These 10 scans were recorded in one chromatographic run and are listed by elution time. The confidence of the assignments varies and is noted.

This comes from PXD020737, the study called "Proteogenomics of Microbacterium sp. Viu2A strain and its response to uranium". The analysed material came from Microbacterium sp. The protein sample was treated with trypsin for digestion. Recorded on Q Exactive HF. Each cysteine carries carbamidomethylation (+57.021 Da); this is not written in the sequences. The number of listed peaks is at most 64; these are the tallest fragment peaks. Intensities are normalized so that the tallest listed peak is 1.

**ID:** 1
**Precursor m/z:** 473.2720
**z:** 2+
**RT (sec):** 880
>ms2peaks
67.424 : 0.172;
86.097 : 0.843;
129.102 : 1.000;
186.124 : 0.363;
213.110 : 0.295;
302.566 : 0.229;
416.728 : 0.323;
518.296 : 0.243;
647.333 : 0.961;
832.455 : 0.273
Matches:
1) LGKEEITR [strong, 90%]
Chemical formula: C40H72N12O14
Monoisotopic mass: 944.5291 Da
Explained intensity: 64%
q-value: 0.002
Assignments: 86.097 (immonium L/I), 186.124 (internal GK), 416.728 (y7 2+), 518.296 (y4), 647.333 (y5), 832.455 (y7)

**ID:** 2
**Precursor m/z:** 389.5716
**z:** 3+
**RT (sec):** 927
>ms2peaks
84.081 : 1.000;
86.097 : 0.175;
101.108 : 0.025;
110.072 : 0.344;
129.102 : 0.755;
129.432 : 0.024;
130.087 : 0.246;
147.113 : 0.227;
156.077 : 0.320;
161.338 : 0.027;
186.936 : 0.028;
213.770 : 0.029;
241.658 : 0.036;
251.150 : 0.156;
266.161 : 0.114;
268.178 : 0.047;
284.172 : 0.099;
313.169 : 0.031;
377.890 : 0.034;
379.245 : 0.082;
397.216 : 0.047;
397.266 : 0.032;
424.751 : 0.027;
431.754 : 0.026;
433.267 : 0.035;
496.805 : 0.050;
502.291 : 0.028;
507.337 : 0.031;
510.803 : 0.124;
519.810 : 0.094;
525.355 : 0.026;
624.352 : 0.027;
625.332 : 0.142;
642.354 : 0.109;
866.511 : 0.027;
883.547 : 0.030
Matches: none found

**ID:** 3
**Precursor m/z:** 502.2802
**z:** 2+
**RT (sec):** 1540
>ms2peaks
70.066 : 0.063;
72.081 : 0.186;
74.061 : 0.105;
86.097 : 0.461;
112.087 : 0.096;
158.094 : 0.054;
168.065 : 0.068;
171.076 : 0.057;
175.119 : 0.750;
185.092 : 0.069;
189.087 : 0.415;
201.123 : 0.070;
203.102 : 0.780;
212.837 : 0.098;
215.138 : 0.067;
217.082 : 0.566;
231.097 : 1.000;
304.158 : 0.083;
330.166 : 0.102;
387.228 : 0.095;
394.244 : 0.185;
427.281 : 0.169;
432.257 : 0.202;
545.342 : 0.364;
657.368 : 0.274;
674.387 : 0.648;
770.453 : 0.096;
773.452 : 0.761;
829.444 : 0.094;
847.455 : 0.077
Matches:
1) SEITELRR [weak, 60%]
Assignments: 74.061 (immonium T), 86.097 (immonium L/I), 112.087 (immonium R-NH3), 158.094 (y1-NH3), 175.119 (y1), 189.087 (a2), 203.102 (internal TE-CO), 215.138 (internal IT), 217.082 (b2), 231.097 (internal TE), 330.166 (b3), 394.244 (y6 2+), 427.281 (y3-NH3), 657.368 (y5-NH3), 674.387 (y5), 770.453 (y6-NH3), 829.444 (b7)

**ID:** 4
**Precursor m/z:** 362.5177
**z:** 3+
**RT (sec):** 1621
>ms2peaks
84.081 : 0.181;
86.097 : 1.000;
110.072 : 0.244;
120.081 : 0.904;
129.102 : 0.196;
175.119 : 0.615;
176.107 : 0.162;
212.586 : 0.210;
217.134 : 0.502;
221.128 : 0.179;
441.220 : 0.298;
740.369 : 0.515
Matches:
1) [+42.0106]-NQRWFHR [very weak, 30%]
Assignments: 110.072 (immonium H), 120.081 (immonium F), 175.119 (y1), 441.220 (b3)

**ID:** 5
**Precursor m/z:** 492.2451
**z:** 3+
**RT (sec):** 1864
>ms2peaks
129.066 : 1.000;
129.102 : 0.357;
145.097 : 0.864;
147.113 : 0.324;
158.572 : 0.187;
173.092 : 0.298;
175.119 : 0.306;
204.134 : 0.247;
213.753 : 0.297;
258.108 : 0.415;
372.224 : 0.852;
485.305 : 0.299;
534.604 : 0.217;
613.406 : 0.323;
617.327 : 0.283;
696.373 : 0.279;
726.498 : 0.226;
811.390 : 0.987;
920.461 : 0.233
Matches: unidentified

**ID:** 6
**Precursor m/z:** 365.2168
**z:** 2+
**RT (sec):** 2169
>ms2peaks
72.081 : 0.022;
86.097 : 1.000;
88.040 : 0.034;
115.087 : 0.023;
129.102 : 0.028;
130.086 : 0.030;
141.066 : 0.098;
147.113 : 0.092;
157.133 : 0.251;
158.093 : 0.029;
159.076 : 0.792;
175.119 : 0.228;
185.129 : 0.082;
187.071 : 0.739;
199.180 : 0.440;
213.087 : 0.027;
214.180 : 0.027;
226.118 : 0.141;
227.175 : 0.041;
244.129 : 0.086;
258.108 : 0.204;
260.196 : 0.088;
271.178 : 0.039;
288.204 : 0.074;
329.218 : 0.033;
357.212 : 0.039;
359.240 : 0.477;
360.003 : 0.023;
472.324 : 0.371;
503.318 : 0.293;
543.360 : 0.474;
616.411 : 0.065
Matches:
1) DAAIAIR [very strong, 99%]
Chemical formula: C31H56N10O10
Monoisotopic mass: 728.4181 Da
Explained intensity: 75%
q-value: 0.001
Assignments: 86.097 (immonium L/I), 88.040 (a1), 157.133 (internal AI-CO), 158.093 (y1-NH3), 159.076 (a2), 175.119 (y1), 185.129 (internal AI), 187.071 (b2), 258.108 (b3), 271.178 (y2-NH3), 288.204 (y2), 359.240 (y3), 472.324 (y4), 543.360 (y5)

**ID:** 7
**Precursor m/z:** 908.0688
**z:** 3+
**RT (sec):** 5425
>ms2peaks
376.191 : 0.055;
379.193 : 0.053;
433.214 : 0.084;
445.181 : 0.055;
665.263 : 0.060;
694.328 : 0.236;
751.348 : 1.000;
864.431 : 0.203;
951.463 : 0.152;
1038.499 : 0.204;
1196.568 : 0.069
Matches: none found

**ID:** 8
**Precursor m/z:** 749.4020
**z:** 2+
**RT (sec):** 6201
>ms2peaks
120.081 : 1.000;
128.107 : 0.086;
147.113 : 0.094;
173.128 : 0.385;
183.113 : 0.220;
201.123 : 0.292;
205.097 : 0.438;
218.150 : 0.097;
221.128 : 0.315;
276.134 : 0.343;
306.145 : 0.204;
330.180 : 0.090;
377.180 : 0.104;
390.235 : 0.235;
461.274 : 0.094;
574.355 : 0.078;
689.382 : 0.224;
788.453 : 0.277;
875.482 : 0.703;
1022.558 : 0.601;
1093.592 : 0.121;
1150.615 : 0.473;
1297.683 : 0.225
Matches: unknown

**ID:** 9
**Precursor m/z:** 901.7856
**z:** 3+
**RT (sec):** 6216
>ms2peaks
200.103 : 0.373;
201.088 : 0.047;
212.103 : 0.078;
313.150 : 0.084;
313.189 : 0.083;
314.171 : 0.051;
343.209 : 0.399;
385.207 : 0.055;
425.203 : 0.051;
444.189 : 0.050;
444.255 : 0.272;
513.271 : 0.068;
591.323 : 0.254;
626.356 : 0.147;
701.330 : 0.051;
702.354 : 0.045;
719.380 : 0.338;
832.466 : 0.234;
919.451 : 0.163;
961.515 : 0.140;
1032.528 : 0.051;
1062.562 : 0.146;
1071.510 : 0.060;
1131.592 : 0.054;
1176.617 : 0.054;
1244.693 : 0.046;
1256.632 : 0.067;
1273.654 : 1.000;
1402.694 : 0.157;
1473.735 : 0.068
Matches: no reliable match

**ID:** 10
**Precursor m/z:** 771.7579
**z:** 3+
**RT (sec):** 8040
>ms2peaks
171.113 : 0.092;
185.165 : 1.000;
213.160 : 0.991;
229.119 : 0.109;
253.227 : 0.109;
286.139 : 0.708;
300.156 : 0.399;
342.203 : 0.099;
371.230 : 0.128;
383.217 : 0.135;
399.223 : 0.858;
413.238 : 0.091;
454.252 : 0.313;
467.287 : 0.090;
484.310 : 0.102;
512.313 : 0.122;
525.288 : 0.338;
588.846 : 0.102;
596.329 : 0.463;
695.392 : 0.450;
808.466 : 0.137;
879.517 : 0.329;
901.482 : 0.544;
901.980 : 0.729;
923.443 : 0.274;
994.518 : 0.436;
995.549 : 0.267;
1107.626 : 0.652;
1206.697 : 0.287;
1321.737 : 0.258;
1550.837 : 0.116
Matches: unknown